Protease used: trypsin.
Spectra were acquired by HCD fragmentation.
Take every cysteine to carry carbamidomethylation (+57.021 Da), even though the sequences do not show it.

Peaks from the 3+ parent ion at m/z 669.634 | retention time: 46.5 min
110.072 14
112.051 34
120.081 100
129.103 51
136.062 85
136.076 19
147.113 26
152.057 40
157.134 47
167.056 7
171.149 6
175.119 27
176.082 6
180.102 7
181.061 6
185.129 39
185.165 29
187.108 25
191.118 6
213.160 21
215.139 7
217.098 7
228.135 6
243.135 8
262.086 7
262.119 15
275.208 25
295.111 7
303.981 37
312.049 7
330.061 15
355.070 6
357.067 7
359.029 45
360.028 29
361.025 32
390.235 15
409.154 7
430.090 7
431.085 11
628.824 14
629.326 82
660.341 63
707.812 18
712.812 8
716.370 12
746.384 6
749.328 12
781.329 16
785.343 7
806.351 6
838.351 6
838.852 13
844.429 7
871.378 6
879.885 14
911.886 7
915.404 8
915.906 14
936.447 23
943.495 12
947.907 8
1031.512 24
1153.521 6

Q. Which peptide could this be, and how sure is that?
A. IAFNM[Oxidation]FDTDGNEM[Oxidation]VDKK (confident, 99%)

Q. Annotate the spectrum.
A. {"120.081": "immonium F", "129.103": "y1-H2O", "147.113": "y1", "157.134": "a2", "185.129": "b2", "187.108": "y3-NH3 2+", "275.208": "y2", "390.235": "y3", "409.154": "int. FNM[Oxidation]", "707.812": "y12 2+", "749.328": "y13-CH4SO 2+", "781.329": "y13 2+", "806.351": "y14-CH4SO 2+", "838.351": "y14 2+", "879.885": "y15-CH4SO 2+", "911.886": "y15 2+", "936.447": "y8"}

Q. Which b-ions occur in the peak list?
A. b2.

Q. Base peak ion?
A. You are looking at immonium F at m/z 120.081, which corresponds to the immonium ion of phenylalanine.

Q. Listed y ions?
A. y1, y2, y3, y8, y12, y13, y14 and y15.

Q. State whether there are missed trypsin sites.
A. 1 found, after K16.